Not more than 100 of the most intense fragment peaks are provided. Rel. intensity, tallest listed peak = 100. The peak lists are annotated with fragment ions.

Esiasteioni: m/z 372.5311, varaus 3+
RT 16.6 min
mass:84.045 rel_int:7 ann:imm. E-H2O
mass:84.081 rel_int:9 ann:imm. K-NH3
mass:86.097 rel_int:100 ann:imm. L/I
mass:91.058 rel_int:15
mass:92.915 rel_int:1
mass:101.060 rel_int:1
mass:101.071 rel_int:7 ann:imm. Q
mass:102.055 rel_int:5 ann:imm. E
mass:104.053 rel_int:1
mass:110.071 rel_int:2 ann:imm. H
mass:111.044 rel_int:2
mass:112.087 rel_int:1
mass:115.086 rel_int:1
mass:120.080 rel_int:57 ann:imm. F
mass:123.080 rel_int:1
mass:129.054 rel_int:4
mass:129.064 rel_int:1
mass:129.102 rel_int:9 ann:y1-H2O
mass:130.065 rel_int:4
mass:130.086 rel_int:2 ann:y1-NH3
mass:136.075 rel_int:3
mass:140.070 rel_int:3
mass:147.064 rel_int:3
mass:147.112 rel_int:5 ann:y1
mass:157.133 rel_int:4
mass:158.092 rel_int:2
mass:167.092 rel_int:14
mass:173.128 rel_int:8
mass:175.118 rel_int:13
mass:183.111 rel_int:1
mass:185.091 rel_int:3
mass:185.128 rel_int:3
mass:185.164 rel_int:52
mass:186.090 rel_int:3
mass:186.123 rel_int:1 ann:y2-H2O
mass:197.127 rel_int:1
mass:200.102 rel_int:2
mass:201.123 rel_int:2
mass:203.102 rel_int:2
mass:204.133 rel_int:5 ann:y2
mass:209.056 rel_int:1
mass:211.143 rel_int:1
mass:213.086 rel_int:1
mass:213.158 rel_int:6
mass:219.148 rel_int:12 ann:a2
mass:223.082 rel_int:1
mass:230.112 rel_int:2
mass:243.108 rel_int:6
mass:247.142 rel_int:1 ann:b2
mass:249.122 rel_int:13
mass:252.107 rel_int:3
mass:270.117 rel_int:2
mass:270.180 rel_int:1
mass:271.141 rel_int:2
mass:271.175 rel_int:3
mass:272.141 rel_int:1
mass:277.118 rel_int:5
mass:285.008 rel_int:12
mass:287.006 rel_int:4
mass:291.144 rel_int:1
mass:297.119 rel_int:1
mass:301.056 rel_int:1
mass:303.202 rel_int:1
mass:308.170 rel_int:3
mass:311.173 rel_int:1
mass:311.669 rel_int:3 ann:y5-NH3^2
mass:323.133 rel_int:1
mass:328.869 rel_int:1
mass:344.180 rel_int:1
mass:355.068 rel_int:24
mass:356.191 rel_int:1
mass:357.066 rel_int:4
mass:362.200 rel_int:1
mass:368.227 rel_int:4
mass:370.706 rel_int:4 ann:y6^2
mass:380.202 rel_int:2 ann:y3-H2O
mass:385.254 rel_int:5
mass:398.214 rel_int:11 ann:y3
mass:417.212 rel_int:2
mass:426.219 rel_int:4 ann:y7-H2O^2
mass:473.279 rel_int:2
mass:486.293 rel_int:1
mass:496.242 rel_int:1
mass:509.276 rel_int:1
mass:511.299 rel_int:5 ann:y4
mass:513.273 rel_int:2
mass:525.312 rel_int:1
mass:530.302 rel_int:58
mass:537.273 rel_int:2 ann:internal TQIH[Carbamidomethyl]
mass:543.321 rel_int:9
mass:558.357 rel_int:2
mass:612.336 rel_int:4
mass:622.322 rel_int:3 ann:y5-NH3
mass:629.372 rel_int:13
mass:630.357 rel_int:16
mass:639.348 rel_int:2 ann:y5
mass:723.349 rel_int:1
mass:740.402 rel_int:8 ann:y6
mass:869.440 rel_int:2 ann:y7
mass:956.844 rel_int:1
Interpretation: VFETQIH[Carbamidomethyl]GK
Probability: 0.75

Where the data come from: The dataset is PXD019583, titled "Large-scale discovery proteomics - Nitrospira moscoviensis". Sampled organism(s): Nitrospira moscoviensis. Recorded for this sample: run type: fraction series; strain: M-1; genome: NZ_CP011801.1; material: cells; medium: NOB mineral salts medium with nitrite; setting: membrane bioreactor, steady state; extract: soluble protein fraction, high pH reversed-phase fractionated; fraction: high pH fraction 4. The digesting enzyme was trypsin. The mass spectrometer was Q Exactive.